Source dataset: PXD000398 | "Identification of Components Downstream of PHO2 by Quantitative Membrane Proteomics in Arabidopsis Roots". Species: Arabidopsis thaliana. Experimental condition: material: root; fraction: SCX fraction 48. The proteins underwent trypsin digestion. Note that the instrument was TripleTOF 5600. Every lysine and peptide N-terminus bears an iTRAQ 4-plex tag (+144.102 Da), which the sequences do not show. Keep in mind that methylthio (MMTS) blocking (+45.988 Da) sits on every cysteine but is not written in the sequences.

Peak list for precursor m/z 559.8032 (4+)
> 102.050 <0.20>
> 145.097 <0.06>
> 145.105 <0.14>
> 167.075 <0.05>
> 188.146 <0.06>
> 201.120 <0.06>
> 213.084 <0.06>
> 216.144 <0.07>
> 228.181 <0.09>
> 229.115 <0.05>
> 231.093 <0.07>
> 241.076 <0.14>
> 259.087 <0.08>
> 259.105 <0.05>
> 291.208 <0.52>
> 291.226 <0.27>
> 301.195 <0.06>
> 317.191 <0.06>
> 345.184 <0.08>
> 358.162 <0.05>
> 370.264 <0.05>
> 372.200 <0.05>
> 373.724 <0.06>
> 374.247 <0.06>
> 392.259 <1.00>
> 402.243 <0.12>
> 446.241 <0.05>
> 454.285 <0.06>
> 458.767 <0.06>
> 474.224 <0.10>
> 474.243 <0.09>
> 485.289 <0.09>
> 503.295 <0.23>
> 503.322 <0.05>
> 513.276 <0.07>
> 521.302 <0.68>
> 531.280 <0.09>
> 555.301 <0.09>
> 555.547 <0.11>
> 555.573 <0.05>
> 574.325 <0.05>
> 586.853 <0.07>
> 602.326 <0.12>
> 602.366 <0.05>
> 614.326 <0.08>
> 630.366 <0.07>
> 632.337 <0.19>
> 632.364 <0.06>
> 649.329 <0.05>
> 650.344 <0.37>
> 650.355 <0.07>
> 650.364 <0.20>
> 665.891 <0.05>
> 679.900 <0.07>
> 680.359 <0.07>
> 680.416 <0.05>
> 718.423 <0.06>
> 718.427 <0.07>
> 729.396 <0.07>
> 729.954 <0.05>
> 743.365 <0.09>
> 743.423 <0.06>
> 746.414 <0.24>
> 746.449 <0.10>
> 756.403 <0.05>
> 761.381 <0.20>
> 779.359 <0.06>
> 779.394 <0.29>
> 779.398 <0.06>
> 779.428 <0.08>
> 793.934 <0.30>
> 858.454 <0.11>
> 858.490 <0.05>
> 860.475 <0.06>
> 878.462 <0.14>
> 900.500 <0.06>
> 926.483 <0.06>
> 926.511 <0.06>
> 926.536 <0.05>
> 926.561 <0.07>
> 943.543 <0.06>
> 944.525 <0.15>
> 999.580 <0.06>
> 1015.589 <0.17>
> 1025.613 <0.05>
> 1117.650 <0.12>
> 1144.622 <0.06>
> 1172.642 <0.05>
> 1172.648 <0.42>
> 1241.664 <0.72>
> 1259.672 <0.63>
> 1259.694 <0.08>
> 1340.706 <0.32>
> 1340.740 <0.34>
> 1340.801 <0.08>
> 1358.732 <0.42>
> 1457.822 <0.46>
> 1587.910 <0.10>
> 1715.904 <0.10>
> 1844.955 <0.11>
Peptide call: AEEKPTVESVVEEETK 0.99
Formula: C88[13C]9H162N21[15N]3O35 | Precursor mass error: -0.5 ppm | Explained intensity: 56% | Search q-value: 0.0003
Peak assignments:
392.259 → y2
521.302 → y3
650.344 → y4
779.394 → y5
878.462 → y6
216.144 → b1
345.184 → b2
474.224 → b3
746.414 → b4
373.724 → b4(2+)
944.525 → b6
1172.642 → b8
1259.672 → b9
1358.732 → b10
1457.822 → b11
729.396 → b11(2+)
793.934 → b12(2+)
1715.904 → b13
858.454 → b13(2+)
1844.955 → b14
374.247 → y2-H2O
503.295 → y3-H2O
632.337 → y4-H2O
761.381 → y5-H2O
926.511 → b6-H2O
1241.664 → b9-H2O
1340.740 → b10-H2O
317.191 → a2
446.241 → a3
718.427 → a4
555.301 → parent-H2O(4+)
555.547 → parent-NH3(4+)
229.115 → int. VE
358.162 → int. VEE
402.243 → int. EK